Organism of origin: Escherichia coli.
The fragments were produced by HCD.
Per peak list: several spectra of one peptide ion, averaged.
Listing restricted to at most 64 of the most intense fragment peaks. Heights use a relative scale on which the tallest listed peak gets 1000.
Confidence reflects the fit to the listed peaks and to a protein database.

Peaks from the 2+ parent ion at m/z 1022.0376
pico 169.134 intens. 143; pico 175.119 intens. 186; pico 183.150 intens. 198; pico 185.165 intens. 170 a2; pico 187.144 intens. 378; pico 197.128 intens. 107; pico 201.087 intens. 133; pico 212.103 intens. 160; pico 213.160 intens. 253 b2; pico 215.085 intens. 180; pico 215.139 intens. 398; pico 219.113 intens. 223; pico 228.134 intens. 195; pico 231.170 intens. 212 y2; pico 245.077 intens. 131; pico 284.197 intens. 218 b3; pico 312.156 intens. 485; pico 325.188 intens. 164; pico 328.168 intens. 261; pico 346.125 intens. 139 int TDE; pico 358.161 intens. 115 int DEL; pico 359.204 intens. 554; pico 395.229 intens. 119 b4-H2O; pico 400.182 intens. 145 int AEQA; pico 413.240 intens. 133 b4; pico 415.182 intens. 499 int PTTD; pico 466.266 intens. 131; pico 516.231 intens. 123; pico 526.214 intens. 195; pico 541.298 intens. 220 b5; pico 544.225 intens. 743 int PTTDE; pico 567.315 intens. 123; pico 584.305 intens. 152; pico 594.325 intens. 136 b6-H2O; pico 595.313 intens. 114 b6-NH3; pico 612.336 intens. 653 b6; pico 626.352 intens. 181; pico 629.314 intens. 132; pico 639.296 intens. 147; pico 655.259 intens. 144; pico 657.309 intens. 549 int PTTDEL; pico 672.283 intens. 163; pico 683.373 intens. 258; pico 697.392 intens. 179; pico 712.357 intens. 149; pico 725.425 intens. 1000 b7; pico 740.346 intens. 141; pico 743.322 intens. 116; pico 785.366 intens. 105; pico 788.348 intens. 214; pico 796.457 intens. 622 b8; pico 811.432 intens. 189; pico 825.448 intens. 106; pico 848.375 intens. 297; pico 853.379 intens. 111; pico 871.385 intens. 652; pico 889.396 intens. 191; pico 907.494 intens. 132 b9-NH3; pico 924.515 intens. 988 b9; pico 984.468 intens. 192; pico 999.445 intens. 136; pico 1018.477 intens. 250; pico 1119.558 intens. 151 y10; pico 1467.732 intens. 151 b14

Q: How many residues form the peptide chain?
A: The peptide is 19 residues long.

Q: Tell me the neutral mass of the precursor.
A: The m/z less the proton mass (1.00728), all multiplied by 2, is 2042.061 Da.

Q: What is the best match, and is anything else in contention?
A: VLAEQALAQPTTDELMTLV
Match confidence: very high

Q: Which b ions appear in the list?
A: b2, b3, b4, b5, b6, b7, b8, b9 and b14.